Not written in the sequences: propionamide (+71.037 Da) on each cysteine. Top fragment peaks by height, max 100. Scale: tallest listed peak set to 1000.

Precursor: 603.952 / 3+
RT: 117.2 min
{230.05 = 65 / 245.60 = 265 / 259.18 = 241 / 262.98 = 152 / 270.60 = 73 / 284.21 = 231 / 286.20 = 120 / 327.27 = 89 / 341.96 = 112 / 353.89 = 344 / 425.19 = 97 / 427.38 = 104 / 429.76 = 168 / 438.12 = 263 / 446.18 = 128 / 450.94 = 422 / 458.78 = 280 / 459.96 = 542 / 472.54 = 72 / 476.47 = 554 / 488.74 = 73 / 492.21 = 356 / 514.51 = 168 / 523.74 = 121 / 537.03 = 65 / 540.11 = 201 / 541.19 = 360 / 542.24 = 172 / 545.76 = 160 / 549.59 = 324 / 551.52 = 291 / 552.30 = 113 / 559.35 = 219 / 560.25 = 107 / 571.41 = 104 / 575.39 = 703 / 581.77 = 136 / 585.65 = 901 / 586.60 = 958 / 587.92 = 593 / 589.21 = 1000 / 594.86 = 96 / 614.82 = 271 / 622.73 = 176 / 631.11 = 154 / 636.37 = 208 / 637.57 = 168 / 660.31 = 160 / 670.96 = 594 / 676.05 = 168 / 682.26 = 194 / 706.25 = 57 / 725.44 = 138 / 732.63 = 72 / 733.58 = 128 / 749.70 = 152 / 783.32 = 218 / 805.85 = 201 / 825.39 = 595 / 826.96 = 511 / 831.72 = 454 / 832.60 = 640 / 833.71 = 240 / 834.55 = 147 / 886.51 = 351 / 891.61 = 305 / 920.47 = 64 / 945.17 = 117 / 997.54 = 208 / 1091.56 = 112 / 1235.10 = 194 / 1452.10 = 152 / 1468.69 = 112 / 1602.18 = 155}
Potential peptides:
1) IMDVEMSLGQMVDDVK (confidence 99%)
Mods: none | Formula: C75H128N18O27S3 | Calculated monoisotopic mass: 1808.8358 Da | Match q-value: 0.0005 | Organism: Eubacterium maltosivorans | Measured neutral mass: 1808.834 Da | Order not fixed by the main ion series: I1-M6, S7-L8, D14-V15
Peak assignments:
- 353.89: y6++
- 446.18: y8++
- 476.47: y4
- 488.74: b9++
- 575.39: y5
- 706.25: y6
- 725.44: b13++
- 783.32: b14++ or y14++
- 832.60: b15++
- 891.61: y8
- 1091.56: y10

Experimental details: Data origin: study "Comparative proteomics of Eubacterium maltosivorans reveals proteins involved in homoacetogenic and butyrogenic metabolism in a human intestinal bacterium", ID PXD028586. Derived from Eubacterium maltosivorans. Experimental condition: material: cells; time: late exponential phase. The peptides come from proteins digested with trypsin. Fragmentation was carried out by CID, with LTQ Orbitrap as the instrument. Fragment m/z values are accurate only to about 0.5.